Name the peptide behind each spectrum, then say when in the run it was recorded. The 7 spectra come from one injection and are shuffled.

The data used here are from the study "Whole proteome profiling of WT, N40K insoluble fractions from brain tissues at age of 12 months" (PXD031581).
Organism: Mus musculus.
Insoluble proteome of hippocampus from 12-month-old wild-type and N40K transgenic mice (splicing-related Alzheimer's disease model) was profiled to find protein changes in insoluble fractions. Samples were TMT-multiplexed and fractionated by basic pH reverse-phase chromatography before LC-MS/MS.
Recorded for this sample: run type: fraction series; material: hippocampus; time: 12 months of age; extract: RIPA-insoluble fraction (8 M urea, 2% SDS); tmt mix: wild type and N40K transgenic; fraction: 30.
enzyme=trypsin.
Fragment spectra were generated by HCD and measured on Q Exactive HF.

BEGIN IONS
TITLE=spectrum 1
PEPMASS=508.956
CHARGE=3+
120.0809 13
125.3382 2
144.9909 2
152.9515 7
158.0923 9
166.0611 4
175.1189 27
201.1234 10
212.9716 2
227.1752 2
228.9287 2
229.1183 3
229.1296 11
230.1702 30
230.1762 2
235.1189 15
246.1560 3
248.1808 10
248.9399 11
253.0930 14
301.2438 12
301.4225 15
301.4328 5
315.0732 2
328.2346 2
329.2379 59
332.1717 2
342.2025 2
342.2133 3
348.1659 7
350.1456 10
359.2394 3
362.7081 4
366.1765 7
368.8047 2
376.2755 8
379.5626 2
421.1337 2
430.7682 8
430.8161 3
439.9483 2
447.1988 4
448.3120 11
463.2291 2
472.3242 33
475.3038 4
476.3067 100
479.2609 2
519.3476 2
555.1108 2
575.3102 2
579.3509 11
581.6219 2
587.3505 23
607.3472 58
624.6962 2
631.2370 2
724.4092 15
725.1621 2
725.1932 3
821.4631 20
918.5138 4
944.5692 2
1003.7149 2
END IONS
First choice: [+229.1629]-VFMPPHDLLAR, 99%
Peak annotations: 120.0809 is immonium F; 158.0923 is y_1-NH3; 175.1189 is y_1; 201.1234 is internal-DL-CO; 227.1752 is internal-LL; 229.1183 is internal-DL; 229.1296 is y_2-NH3; 230.1702 is cleaved tag; 235.1189 is internal-PH; 246.1560 is y_2; 253.0930 is internal-HD; 301.2438 is a_1; 329.2379 is b_1; 332.1717 is internal-PPH; 342.2025 is internal-DLL; 342.2133 is y_3-NH3; 350.1456 is internal-PHD; 359.2394 is y_3; 362.7081 is y_6^2; 366.1765 is internal-HDL; 447.1988 is internal-PPHD; 448.3120 is a_2; 463.2291 is internal-PHDL; 472.3242 is y_4; 476.3067 is b_2; 479.2609 is internal-HDLL; 579.3509 is a_3; 587.3505 is y_5; 607.3472 is b_3; 724.4092 is y_6; 821.4631 is y_7; 918.5138 is y_8
RT (min): 74.0

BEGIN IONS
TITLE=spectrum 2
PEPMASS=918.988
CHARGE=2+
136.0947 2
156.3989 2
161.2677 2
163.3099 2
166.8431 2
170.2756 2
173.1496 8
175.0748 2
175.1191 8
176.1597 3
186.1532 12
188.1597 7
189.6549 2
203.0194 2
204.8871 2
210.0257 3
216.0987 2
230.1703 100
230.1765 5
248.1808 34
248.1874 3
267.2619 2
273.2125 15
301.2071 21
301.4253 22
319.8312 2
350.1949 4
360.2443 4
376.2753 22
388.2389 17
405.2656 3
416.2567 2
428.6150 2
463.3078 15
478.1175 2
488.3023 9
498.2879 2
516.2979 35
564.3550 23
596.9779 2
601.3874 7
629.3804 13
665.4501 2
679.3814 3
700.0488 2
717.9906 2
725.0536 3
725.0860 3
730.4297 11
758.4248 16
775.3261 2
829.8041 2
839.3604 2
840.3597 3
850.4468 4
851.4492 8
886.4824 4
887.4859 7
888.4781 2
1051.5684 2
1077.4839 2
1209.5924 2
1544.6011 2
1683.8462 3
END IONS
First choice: [+229.1629]-ASQLEQTGNDTSK[+229.1629], 99%
Peak annotations: 230.1703 is cleaved tag; 273.2125 is a_1; 301.2071 is b_1; 360.2443 is a_2; 376.2753 is y_1; 388.2389 is b_2; 463.3078 is y_2; 488.3023 is a_3; 498.2879 is b_3-H2O; 516.2979 is b_3; 564.3550 is y_3; 601.3874 is a_4; 629.3804 is b_4; 679.3814 is y_4; 730.4297 is a_5; 758.4248 is b_5; 850.4468 is y_6; 886.4824 is b_6
RT (min): 27.5

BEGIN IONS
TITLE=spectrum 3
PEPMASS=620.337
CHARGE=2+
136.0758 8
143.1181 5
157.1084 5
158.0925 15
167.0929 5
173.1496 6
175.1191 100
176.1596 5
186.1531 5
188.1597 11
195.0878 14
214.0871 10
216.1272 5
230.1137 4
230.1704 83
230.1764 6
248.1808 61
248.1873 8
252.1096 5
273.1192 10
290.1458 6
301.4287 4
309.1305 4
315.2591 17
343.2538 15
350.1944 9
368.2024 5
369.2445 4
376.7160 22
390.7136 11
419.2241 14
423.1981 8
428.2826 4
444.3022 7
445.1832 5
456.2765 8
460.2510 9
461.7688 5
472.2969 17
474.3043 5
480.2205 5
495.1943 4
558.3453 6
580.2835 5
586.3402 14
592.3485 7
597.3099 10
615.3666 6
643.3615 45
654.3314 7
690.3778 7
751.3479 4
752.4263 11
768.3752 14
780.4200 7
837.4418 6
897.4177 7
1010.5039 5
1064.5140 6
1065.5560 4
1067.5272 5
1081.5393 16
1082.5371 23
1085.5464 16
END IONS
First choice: [+229.1629]-LENGHGLDR, 99%
Peak annotations: 157.1084 is y_1-H2O; 158.0925 is y_1-NH3; 167.0929 is internal-GH-CO; 175.1191 is y_1; 195.0878 is internal-GH; 230.1704 is cleaved tag; 252.1096 is internal-GHG; 273.1192 is y_2-NH3; 290.1458 is y_2; 309.1305 is internal-NGH; 315.2591 is a_1; 343.2538 is b_1; 390.7136 is b_5^2; 419.2241 is b_6^2; 423.1981 is internal-HGLD; 444.3022 is a_2; 460.2510 is y_4; 472.2969 is b_2; 558.3453 is a_3; 580.2835 is y_5-NH3; 586.3402 is b_3; 597.3099 is y_5; 615.3666 is a_4; 643.3615 is b_4; 654.3314 is y_6; 751.3479 is y_7-NH3; 752.4263 is a_5; 768.3752 is y_7; 780.4200 is b_5; 837.4418 is b_6; 897.4177 is y_8; 1065.5560 is b_8
RT (min): 20.2

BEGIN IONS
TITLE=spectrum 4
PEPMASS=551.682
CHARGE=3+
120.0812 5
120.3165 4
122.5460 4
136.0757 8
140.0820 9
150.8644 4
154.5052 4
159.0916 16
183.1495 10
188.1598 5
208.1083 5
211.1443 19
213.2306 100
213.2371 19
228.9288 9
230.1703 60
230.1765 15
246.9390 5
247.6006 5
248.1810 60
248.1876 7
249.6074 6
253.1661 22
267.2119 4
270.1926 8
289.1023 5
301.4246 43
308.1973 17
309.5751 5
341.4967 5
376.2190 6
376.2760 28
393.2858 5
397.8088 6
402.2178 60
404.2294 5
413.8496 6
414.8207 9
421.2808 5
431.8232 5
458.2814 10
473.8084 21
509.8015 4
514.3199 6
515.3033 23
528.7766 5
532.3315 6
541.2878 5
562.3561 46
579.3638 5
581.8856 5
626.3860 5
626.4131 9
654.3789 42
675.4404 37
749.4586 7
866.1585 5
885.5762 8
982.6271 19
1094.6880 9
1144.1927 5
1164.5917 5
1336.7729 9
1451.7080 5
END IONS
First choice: [+229.1629]-GDLRPPIIWK[+229.1629], 99%
Peak annotations: 159.0916 is immonium W; 230.1703 is cleaved tag; 308.1973 is internal-PPI; 376.2190 is b_5-NH3^2; 376.2760 is y_1; 402.2178 is b_2; 421.2808 is internal-PPII; 515.3033 is b_3; 562.3561 is y_2; 626.4131 is y_8^2; 654.3789 is b_4-NH3; 675.4404 is y_3; 885.5762 is y_5; 982.6271 is y_6
RT (min): 81.2

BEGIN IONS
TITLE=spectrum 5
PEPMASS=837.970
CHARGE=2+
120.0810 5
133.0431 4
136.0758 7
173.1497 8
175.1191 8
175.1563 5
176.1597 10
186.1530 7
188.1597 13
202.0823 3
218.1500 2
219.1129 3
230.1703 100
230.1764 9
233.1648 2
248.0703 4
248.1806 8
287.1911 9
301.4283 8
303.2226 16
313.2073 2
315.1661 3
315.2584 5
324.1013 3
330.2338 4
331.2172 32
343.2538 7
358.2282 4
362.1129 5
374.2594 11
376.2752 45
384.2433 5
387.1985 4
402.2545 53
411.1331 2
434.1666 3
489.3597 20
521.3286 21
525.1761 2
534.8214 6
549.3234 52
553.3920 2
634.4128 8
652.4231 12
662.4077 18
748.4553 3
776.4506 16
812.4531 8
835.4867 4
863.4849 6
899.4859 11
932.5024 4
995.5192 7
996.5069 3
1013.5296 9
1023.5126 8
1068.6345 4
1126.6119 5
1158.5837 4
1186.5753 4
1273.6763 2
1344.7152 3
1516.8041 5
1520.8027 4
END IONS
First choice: [+229.1629]-TAFINSC[+57.0215]YIK[+229.1629], 99%
Peak annotations: 120.0810 is immonium F; 133.0431 is immonium C(cam); 136.0758 is immonium Y; 202.0823 is internal-NS; 219.1129 is internal-AF; 230.1703 is cleaved tag; 248.0703 is internal-SC[+57.0215]; 303.2226 is a_1; 315.1661 is internal-INS; 324.1013 is internal-C[+57.0215]Y; 331.2172 is b_1; 362.1129 is internal-NSC[+57.0215]; 374.2594 is a_2; 376.2752 is y_1; 384.2433 is b_2-H2O; 402.2545 is b_2; 411.1331 is internal-SC[+57.0215]Y; 489.3597 is y_2; 521.3286 is a_3; 525.1761 is internal-NSC[+57.0215]Y; 549.3234 is b_3; 634.4128 is y_3-H2O; 652.4231 is y_3; 662.4077 is b_4; 748.4553 is a_5; 776.4506 is b_5; 812.4531 is y_4; 835.4867 is a_6; 863.4849 is b_6; 899.4859 is y_5; 995.5192 is y_6-H2O; 996.5069 is y_6-NH3; 1013.5296 is y_6; 1023.5126 is b_7; 1126.6119 is y_7; 1158.5837 is a_8; 1186.5753 is b_8; 1273.6763 is y_8; 1344.7152 is y_9
RT (min): 69.4

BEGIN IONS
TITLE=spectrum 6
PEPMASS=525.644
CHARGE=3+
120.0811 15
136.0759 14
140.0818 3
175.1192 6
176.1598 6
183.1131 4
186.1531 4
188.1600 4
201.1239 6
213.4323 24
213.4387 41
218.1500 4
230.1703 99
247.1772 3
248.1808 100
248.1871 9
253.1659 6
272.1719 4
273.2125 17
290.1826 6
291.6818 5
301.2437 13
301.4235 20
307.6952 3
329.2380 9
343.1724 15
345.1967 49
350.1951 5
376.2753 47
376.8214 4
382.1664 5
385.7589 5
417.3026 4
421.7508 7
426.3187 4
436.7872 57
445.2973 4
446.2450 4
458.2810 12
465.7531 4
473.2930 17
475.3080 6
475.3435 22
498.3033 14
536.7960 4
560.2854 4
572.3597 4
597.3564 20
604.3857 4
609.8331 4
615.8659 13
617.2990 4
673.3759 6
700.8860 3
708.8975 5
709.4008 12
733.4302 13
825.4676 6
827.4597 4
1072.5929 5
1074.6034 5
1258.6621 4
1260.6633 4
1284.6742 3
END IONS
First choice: [+229.1629]-DIRIDEEVK[+229.1629], 99%
Peak annotations: 230.1703 is cleaved tag; 307.6952 is b_3^2; 345.1967 is b_1; 376.2753 is y_1; 421.7508 is b_5^2; 458.2810 is b_2; 475.3435 is y_2; 498.3033 is internal-IRID; 597.3564 is b_3-NH3; 604.3857 is y_3; 615.8659 is y_8^2; 733.4302 is y_4; 825.4676 is b_5-NH3
RT (min): 44.6

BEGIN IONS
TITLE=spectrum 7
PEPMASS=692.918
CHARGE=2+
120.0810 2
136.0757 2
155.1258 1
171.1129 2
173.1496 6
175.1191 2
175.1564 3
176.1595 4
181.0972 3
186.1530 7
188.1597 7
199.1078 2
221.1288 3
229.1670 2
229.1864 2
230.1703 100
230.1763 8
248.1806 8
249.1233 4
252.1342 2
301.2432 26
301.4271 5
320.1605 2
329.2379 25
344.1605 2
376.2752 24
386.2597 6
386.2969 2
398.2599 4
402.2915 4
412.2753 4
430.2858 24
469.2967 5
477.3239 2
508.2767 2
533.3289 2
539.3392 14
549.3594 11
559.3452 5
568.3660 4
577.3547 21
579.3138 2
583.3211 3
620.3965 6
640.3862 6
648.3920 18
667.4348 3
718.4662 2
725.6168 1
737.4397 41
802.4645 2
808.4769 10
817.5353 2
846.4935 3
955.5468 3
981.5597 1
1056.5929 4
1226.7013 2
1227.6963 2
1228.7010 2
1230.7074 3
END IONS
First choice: [+229.1629]-VTFAPTYK[+229.1629], 99%
Peak annotations: 120.0810 is immonium F; 136.0757 is immonium Y; 171.1129 is internal-PT-CO; 181.0972 is internal-PT-H2O; 199.1078 is internal-PT; 221.1288 is internal-TF-CO; 230.1703 is cleaved tag; 249.1233 is internal-TF; 301.2432 is a_1; 320.1605 is internal-TFA; 329.2379 is b_1; 376.2752 is y_1; 402.2915 is a_2; 412.2753 is b_2-H2O; 430.2858 is b_2; 539.3392 is y_2; 549.3594 is a_3; 559.3452 is b_3-H2O; 577.3547 is b_3; 620.3965 is a_4; 640.3862 is y_3; 648.3920 is b_4; 737.4397 is y_4; 808.4769 is y_5; 846.4935 is b_6; 955.5468 is y_6; 1056.5929 is y_7
RT (min): 56.1